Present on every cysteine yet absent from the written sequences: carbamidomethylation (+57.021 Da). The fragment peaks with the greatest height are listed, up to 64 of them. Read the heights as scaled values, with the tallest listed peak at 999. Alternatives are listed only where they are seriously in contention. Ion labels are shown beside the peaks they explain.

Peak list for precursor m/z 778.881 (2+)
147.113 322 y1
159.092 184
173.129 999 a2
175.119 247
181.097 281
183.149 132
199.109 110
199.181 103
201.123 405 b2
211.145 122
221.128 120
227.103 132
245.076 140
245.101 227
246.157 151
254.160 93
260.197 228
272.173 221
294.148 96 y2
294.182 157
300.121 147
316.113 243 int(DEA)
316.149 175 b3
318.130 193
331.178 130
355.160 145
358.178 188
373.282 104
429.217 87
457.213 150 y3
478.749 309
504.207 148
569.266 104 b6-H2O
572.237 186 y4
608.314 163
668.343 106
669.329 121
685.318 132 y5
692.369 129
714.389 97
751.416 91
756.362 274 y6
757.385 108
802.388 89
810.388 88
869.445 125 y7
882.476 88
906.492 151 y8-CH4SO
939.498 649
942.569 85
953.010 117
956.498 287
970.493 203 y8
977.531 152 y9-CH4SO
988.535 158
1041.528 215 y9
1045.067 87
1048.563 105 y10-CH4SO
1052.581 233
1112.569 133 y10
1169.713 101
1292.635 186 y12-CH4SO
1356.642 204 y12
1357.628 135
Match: TVDEAATLALDYM(ox)K (0.99)
PTMs: oxidation on M13
Molecular formula: C67H109N15O25S
Theoretical neutral mass: 1555.7440 Da
Cleavages seen: 12 of 13
Organism: Rattus norvegicus
Neutral mass: 1555.747 Da
Stretches of unproven order: T1-V2
Likely also present: TSEWIGTLVEQHR (2+, m/z 778.40): y1 175.119, b3 318.130, b4 504.207, y5 668.343, y7 882.476, y8 939.498, y9 1052.581

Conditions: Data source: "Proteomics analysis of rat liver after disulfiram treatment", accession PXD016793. The material is from Rattus norvegicus. Sample details: strain: Sprague-Dawley; material: liver; treatment: disulfiram; dose: 100 mg/kg body weight; medium: standard diet; time: 12 weeks. Enzyme: trypsin. Fragmentation: HCD; instrument: Q Exactive.